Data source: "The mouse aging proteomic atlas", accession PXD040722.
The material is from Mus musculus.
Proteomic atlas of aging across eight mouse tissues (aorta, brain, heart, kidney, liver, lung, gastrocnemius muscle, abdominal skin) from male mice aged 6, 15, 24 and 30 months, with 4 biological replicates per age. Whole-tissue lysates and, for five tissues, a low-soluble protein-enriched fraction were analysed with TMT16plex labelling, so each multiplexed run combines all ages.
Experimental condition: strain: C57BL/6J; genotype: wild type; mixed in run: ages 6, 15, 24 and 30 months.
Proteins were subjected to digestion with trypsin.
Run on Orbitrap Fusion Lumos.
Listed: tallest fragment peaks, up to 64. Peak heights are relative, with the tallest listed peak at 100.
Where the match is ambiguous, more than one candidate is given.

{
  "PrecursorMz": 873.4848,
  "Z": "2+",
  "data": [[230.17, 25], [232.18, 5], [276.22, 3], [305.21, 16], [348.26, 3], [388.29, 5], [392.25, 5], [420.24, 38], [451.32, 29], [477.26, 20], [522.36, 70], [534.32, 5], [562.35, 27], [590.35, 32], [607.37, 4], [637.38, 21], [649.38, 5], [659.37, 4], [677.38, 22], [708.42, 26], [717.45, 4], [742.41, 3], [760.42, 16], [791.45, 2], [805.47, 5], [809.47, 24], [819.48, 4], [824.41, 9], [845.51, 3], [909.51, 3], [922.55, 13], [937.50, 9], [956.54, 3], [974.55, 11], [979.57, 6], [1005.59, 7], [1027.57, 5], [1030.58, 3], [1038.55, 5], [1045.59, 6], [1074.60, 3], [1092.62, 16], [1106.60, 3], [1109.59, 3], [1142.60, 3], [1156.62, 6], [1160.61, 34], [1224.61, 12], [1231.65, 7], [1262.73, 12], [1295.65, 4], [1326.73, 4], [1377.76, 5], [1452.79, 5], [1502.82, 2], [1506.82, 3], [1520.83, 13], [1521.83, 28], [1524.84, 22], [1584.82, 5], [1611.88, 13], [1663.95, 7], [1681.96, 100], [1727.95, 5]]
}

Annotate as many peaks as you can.
  451.32 y1
  522.36 y2
  637.38 y3
  708.42 y4
  809.47 y5
  922.55 y6
  1156.62 y8
  1326.73 y10
  420.24 b1
  477.26 b2
  590.35 b3
  677.38 b4
  824.41 b5
  937.50 b6
  1038.55 b7
  1109.59 b8
  1224.61 b9
  1295.65 b10
  1005.59 y7-CH4SO
  1092.62 y8-CH4SO
  1262.73 y10-CH4SO
  659.37 b4-H2O
  760.42 b5-CH4SO
  974.55 b7-CH4SO
  1045.59 b8-CH4SO
  1160.61 b9-CH4SO
  1231.65 b10-CH4SO
  392.25 a1
  562.35 a3
  649.38 a4
  909.51 a6
  305.21 cleaved tag

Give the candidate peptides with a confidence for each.
[TMTpro]-DGISM[Oxidation]LTADAK[TMTpro] (confidence 0.99)

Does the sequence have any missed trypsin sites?
The peptide contains none.